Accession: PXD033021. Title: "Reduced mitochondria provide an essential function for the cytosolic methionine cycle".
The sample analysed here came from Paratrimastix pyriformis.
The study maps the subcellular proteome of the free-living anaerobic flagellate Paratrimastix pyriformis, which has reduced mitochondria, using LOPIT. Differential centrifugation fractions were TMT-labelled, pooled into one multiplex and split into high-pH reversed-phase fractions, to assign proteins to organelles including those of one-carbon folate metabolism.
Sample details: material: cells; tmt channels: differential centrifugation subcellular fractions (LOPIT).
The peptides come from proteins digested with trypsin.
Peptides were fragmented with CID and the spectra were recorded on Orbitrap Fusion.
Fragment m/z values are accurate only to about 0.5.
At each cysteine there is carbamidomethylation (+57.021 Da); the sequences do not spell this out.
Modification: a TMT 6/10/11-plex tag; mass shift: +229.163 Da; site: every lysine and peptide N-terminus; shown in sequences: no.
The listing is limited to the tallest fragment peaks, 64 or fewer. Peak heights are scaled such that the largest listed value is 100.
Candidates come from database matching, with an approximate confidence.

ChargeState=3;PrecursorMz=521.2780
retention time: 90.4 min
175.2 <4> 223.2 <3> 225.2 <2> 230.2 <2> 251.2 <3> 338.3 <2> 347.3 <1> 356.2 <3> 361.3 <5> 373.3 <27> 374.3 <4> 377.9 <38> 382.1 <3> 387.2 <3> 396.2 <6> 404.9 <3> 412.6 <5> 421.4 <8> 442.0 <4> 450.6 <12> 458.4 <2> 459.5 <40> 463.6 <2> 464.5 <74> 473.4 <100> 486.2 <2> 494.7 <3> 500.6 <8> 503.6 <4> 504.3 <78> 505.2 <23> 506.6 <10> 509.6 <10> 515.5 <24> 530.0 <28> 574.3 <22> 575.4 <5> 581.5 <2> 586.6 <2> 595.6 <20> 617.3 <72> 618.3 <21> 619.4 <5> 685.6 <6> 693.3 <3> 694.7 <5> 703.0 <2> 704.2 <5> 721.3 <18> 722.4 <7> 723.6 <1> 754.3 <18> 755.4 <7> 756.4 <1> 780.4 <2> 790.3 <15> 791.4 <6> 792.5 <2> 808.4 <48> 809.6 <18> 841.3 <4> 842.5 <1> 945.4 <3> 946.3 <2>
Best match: MVNFSHIMPTR, 99%
PTMs: only the fixed ones; Calculated monoisotopic mass: 1560.8108 Da; Precursor error: +0.9 ppm; Share of listed intensity explained: 78%; Cleavages seen: 6 of 10; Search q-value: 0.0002; Protein match: 60S ribosomal protein RL27 (PAPYR_1098, A0ABQ8UVH3); Residues: 73-83; Taxon: Paratrimastix pyriformis; Neutral mass: 1560.812 Da
Marked peaks:
b6²⁺: 473.4
y4: 504.3
b6-H2O²⁺: 464.5
y5: 617.3
b5: 808.4
y6²⁺: 377.9
b7²⁺: 530.0
y3: 373.3
precursor-H2O³⁺: 515.5
y4 iso1: 505.2
b3: 574.3
y5 iso1: 618.3
b8²⁺: 595.6
b4: 721.3
y6: 754.3
b5-H2O: 790.3
y7²⁺: 421.4
b4 iso1: 722.4
y6 iso1: 755.4
b3 iso1: 575.4
y3 iso1: 374.3
y7: 841.3
b5²⁺: 404.9
y8²⁺: 494.7
a4: 693.3
b6: 945.4
y3-NH3: 356.2
b6 iso1: 946.3
y7 iso1: 842.5